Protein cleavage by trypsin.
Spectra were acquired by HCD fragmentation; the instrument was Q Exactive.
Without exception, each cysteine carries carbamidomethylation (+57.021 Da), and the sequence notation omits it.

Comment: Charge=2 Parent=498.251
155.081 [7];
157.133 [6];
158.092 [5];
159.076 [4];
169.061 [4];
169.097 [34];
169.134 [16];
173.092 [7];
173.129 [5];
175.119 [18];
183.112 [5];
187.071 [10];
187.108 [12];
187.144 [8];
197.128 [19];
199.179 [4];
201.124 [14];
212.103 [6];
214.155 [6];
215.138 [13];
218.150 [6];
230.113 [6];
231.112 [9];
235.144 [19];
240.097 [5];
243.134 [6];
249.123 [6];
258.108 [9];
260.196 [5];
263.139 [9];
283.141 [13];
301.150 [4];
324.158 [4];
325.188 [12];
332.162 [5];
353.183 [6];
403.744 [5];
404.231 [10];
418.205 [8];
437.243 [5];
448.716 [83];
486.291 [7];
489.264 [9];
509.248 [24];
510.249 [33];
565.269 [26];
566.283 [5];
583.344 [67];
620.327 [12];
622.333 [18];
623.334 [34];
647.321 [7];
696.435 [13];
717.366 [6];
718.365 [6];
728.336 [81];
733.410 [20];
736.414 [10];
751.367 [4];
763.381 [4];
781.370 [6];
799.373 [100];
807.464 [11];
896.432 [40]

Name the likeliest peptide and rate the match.
1. VPAYFNER - 0.99

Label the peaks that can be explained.
158.09 (y1-NH3), 169.10 (internal PA), 169.13 (a2), 175.12 (y1), 197.13 (b2), 283.14 (y4^2+), 332.16 (internal PAY), 418.21 (y3), 448.72 (y7^2+), 565.27 (y4), 728.34 (y5), 781.37 (y6-H2O), 799.37 (y6), 896.43 (y7)

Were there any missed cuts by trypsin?
None.

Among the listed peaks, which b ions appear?
b2.